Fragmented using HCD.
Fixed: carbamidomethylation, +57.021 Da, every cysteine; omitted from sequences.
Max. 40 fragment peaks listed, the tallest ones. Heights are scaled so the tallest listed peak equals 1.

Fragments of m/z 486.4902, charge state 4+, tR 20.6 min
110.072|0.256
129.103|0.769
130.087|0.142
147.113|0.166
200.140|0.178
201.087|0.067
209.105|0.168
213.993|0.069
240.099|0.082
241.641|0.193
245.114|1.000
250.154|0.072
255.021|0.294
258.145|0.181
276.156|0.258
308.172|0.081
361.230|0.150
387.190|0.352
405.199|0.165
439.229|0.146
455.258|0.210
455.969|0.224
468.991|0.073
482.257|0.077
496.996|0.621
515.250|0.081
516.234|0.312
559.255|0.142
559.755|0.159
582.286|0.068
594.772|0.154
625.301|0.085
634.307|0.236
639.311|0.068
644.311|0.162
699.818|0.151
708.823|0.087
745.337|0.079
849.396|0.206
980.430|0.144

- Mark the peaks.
  110.072 = imm H | 129.103 = y1-H2O | 130.087 = y1-NH3 | 147.113 = y1 | 200.140 = b2 | 201.087 = int(AE) | 209.105 = int(AH) | 258.145 = y2-H2O | 276.156 = y2 | 308.172 = int(VAH) | 387.190 = y3-H2O | 405.199 = y3 | 439.229 = b4-NH3 | 482.257 = b9^2 | 515.250 = y4-H2O | 516.234 = y4-NH3 | 559.255 = y9^2 | 559.755 = y9^2 iso1 | 582.286 = b11-H2O^2 | 594.772 = y10^2 | 634.307 = y5 | 639.311 = b6-NH3 | 644.311 = y11^2 | 699.818 = y12-H2O^2 | 708.823 = y12^2 | 745.337 = y6-NH3 | 849.396 = y7 | 980.430 = y8

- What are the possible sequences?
  - AKQQAEVAHMSQTQEEK: 0.99

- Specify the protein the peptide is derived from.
  Phakinin (BFSP2, Q13515), residues 296 to 312.

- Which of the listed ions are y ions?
  y1, y2, y3, y5, y7, y8, y9, y10, y11 and y12.